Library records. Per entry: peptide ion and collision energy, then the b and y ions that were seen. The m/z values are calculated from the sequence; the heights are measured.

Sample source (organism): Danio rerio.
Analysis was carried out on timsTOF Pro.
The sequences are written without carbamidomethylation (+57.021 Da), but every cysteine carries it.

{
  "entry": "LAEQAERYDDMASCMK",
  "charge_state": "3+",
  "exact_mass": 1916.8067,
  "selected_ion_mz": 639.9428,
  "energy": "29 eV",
  "mz_values": [278.153,314.171,421.664,438.184,513.267,525.216,596.253,596.267,638.760,703.281,727.294,738.799,740.822,798.410,802.829,842.320,867.350,902.869,957.347,961.474],
  "intensity_values": [551,568,999,930,207,861,396,775,982,896,413,947,879,155,827,172,982,689,792,362],
  "ion": ["y(2)","b(3)","y(7)^2","y(3)","b(5)","y(4)","y(5)","b(10)^2","y(10)^2","y(11)^2","y(6)","y(12)^2","b(13)^2","b(7)","y(13)^2","y(7)","y(14)^2","y(15)^2","y(8)","b(8)"]
}

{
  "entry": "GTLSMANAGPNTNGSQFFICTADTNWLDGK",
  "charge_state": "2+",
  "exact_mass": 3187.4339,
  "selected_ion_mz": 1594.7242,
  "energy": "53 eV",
  "mz_values": [319.161,432.245,561.270,618.325,675.313,732.367,746.350,803.372,833.415,900.424,948.442,1014.467,1019.479,1115.515,1120.527,1229.558,1280.558,1393.642,1501.670,1540.710],
  "intensity_values": [681,318,182,878,651,908,197,636,681,288,999,560,136,772,182,651,500,136,681,363],
  "ion": ["y(3)","y(4)","b(6)","y(5)","b(7)","y(6)","b(8)","b(9)","y(7)","b(10)","y(8)","b(11)","y(9)","b(12)","y(10)","b(13)","y(11)","y(12)","b(16)","y(13)"]
}

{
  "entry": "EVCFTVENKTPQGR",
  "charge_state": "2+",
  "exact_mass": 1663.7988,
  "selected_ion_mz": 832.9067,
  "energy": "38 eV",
  "mz_values": [229.118,232.140,389.149,457.252,536.217,558.299,637.265,686.394,736.333,800.437,865.376,929.480,1028.548,1129.596,1208.562,1276.664,1436.695],
  "intensity_values": [621,901,292,999,317,500,500,560,378,524,110,366,110,305,305,426,110],
  "ion": ["b(2)","y(2)","b(3)","y(4)","b(4)","y(5)","b(5)","y(6)","b(6)","y(7)","b(7)","y(8)","y(9)","y(10)","b(10)","y(11)","y(12)"]
}

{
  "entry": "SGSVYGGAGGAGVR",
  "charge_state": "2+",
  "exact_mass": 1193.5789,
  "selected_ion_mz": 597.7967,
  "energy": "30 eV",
  "mz_values": [232.093,331.161,459.267,516.289,587.326,644.347,701.369,864.385,864.432,963.501,1050.533],
  "intensity_values": [338,644,548,483,806,532,999,403,403,161,758],
  "ion": ["b(3)","b(4)","y(5)","y(6)","y(7)","y(8)","y(9)","b(11)","y(10)","y(11)","y(12)"]
}

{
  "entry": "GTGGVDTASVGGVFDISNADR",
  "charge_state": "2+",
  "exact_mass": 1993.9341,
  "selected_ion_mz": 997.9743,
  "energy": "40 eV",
  "mz_values": [175.119,273.119,290.146,361.183,372.188,475.226,487.215,562.258,588.262,659.299,675.342,746.332,790.369,845.400,902.421,937.437,959.443,1036.506,1058.511,1093.527,1150.549,1205.580,1249.617,1320.607,1336.649,1407.686,1520.723],
  "intensity_values": [449,82,532,92,147,486,486,623,385,999,82,605,266,321,614,458,101,541,101,376,660,605,266,202,422,312,174],
  "ion": ["y(1)","b(4)","y(2)","y(3)","b(5)","y(4)","b(6)","y(5)","b(7)","b(8)","y(6)","b(9)","y(7)","b(10)","b(11)","y(8)","b(12)","y(9)","b(13)","y(10)","y(11)","b(14)","y(12)","b(15)","y(13)","y(14)","b(17)"]
}

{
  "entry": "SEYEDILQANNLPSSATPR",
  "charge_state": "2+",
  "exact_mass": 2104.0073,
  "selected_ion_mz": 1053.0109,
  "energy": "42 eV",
  "mz_values": [217.082,272.172,373.219,380.145,444.257,509.188,531.289,618.321,624.215,715.373,737.299,828.457,850.383,942.500,978.441,1049.479,1056.543,1127.580,1163.521,1255.639,1277.564,1368.723,1390.649],
  "intensity_values": [600,217,350,64,54,182,374,162,246,999,354,133,217,620,54,285,295,261,44,44,212,93,89],
  "ion": ["b(2)","y(2)","y(3)","b(3)","y(4)","b(4)","y(5)","y(6)","b(5)","y(7)","b(6)","y(8)","b(7)","y(9)","b(8)","b(9)","y(10)","y(11)","b(10)","y(12)","b(11)","y(13)","b(12)"]
}

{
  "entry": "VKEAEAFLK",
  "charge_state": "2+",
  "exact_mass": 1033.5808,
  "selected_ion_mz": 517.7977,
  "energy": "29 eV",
  "mz_values": [228.171,260.197,357.213,407.265,478.302,557.293,607.345,628.330,678.382,775.398,807.425,888.483,935.520],
  "intensity_values": [363,873,474,237,999,392,503,67,511,244,733,67,318],
  "ion": ["b(2)","y(2)","b(3)","y(3)","y(4)","b(5)","y(5)","b(6)","y(6)","b(7)","y(7)","b(8)","y(8)"]
}

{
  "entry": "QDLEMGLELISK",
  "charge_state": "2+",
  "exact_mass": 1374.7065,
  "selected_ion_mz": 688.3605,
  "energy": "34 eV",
  "mz_values": [234.145,244.093,347.229,357.177,460.313,486.219,589.356,617.260,674.281,702.440,759.461,787.365,890.502,1019.544,1132.628,1142.576,1247.655],
  "intensity_values": [572,926,999,572,427,718,229,198,208,250,739,208,541,562,219,364,94],
  "ion": ["y(2)","b(2)","y(3)","b(3)","y(4)","b(4)","y(5)","b(5)","b(6)","y(6)","y(7)","b(7)","y(8)","y(9)","y(10)","b(10)","y(11)"]
}

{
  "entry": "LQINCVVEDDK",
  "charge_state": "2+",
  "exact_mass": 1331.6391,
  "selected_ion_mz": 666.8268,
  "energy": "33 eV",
  "mz_values": [242.150,262.140,355.234,377.167,469.277,506.209,605.278,629.308,704.346,827.444,864.377,978.420,1091.504,1186.541],
  "intensity_values": [999,402,471,597,241,459,666,310,597,287,264,126,241,103],
  "ion": ["b(2)","y(2)","b(3)","y(3)","b(4)","y(4)","y(5)","b(5)","y(6)","b(7)","y(7)","y(8)","y(9)","b(10)"]
}

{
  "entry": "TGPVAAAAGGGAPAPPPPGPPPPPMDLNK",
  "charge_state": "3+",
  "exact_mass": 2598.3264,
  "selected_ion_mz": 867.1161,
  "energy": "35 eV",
  "mz_values": [261.156,355.198,374.240,426.235,456.236,497.272,504.763,553.289,568.309,630.326,639.346,678.853,696.367,727.379,753.389,775.905,811.424,814.413,859.950,881.448,911.466,952.490,981.001,1016.520,1049.537,1052.038,1105.571,1146.590,1162.593,1259.645,1356.698,1453.751],
  "intensity_values": [578,95,999,231,589,95,600,221,400,358,221,473,526,642,105,463,442,189,431,389,95,326,105,105,252,95,116,126,189,263,294,231],
  "ion": ["y(2)","b(4)","y(3)","b(5)","y(8)^2","b(6)","y(9)^2","y(10)^2","b(7)","y(12)^2","b(8)","y(13)^2","b(9)","y(14)^2","b(10)","y(15)^2","y(16)^2","y(7)","y(17)^2","b(12)","y(8)","y(20)^2","y(21)^2","y(22)^2","b(14)","y(23)^2","y(10)","b(15)","y(11)","y(12)","y(13)","y(14)"]
}

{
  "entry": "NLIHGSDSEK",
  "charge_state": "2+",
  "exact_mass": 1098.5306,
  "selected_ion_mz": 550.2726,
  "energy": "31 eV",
  "mz_values": [228.134,276.155,341.218,363.187,478.214,478.277,535.299,565.246,622.268,622.331,737.358,759.327,824.390,872.411,953.432,985.495],
  "intensity_values": [94,91,194,192,66,94,76,121,840,7,94,999,66,299,10,32],
  "ion": ["b(2)","y(2)","b(3)","y(3)","y(4)","b(4)","b(5)","y(5)","y(6)","b(6)","b(7)","y(7)","b(8)","y(8)","b(9)","y(9)"]
}

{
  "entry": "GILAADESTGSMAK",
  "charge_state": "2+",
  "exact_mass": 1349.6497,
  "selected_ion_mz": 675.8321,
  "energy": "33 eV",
  "mz_values": [284.197,349.190,355.234,426.271,436.222,493.244,541.298,594.292,681.324,810.366,925.393,996.430,1067.467,1180.551],
  "intensity_values": [116,221,779,685,290,418,593,465,999,372,267,244,244,256],
  "ion": ["b(3)","y(3)","b(4)","b(5)","y(4)","y(5)","b(6)","y(6)","y(7)","y(8)","y(9)","y(10)","y(11)","y(12)"]
}

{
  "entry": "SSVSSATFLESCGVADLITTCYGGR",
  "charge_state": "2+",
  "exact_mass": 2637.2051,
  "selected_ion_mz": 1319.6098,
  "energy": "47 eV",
  "mz_values": [289.162,448.204,452.225,519.241,612.256,620.289,713.304,767.357,814.351,880.441,927.435,1009.484,1096.516,1226.583,1382.673,1629.736],
  "intensity_values": [571,559,868,440,357,738,238,250,380,274,999,714,226,440,131,107],
  "ion": ["y(3)","b(5)","y(4)","b(6)","y(5)","b(7)","y(6)","b(8)","y(7)","b(9)","y(8)","b(10)","b(11)","y(11)","y(13)","y(15)"]
}